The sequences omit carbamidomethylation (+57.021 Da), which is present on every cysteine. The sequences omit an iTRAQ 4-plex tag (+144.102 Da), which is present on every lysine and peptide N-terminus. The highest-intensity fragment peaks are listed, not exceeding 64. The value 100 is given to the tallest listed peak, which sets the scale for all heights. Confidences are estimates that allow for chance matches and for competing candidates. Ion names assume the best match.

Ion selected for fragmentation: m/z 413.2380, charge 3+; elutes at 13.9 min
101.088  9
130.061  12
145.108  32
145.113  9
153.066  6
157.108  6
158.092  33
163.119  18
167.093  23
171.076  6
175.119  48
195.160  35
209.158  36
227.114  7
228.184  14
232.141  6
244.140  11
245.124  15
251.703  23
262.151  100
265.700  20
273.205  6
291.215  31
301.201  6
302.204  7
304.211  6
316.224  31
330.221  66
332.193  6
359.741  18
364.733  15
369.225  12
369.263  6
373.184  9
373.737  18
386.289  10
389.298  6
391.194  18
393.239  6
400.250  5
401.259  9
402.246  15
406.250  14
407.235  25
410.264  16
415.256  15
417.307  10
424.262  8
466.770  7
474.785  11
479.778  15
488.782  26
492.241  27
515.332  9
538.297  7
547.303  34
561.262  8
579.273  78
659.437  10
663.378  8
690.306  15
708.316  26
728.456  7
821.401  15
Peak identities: 175.119 (y1), 262.151 (y2), 391.194 (y3), 492.241 (y4), 579.273 (y5), 708.316 (y6), 821.401 (y7), 417.307 (b1), 209.158 (b1++), 265.700 (b2++), 659.437 (b3), 330.221 (b3++), 373.737 (b4++), 424.262 (b5++), 488.782 (b6++), 157.108 (y1-H2O), 158.092 (y1-NH3), 244.140 (y2-H2O), 245.124 (y2-NH3), 373.184 (y3-H2O), 561.262 (y5-H2O), 690.306 (y6-H2O), 728.456 (b4-H2O), 364.733 (b4-H2O++), 415.256 (b5-H2O++), 479.778 (b6-H2O++), 407.235 (precursor-H2O+++), 145.108 (cleaved tag)
Peptide: KLESTESR, near certain, 99%
Mods: only the fixed ones; Precursor error: +0.3 ppm; Intensity explained: 61%; Backbone bonds with an ion: 7 of 7; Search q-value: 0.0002; Protein: Prelamin-A/C (LMNA, P02545); Protein positions: 420-427; Organism: Homo sapiens; Measured neutral mass: 1236.692 Da

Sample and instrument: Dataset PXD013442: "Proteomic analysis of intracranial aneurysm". Organism: Homo sapiens. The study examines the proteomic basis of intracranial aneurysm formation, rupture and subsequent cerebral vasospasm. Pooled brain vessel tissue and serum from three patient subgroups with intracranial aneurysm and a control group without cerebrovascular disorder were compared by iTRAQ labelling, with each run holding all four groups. Sample details: material: brain vessel tissue; groups in itraq mix: control and three intracranial aneurysm subgroups (pooled). Enzyme: trypsin. The instrument was LTQ Orbitrap, and the fragmentation method was HCD.